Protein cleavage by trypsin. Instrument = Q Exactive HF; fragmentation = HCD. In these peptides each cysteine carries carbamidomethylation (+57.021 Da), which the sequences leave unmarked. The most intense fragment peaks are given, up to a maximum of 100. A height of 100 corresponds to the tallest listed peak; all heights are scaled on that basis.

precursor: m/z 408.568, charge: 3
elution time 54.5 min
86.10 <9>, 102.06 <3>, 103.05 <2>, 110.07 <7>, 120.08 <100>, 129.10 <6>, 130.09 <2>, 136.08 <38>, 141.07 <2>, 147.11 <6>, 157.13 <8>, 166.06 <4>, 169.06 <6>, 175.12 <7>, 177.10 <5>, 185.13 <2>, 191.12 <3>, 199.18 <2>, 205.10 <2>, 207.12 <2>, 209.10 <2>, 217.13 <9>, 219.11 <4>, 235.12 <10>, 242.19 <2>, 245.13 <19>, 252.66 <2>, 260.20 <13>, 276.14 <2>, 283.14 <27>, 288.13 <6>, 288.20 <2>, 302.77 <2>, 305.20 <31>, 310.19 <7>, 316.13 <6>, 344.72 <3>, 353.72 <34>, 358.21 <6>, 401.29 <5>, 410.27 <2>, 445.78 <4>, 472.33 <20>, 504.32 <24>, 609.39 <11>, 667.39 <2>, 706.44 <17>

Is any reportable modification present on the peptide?
No modification to report.

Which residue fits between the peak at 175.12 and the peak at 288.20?
The spacing comes out at 113.08. That corresponds to leucine or isoleucine (L/I), residue mass 113.08.

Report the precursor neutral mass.
The expression (m/z − 1.00728) × 3 evaluates to 1222.682 Da.

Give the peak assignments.
* 175.12 = y1
* 288.20 = y2
* 401.29 = y3
* 472.33 = y4
* 609.39 = y5
* 305.20 = y5++
* 706.44 = y6
* 353.72 = y6++
* 410.27 = y7++
* 445.78 = y8++
* 169.06 = b2-H2O
* 316.13 = b3-H2O
* 102.06 = a1
* 157.13 = internal AL-CO
* 177.10 = internal GF-CO
* 185.13 = internal AL
* 191.12 = internal FA-CO
* 205.10 = internal GF
* 207.12 = internal PH-CO
* 209.10 = internal HA
* 219.11 = internal FA
* 235.12 = internal PH
* 276.14 = internal GFA
* 86.10 = imm(L/I)
* 110.07 = imm(H)
* 120.08 = imm(F)

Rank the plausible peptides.
EGFALPHAILR (prob. 0.99)

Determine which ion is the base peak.
m/z 120.08 corresponds to imm(F), i.e. the immonium ion of phenylalanine.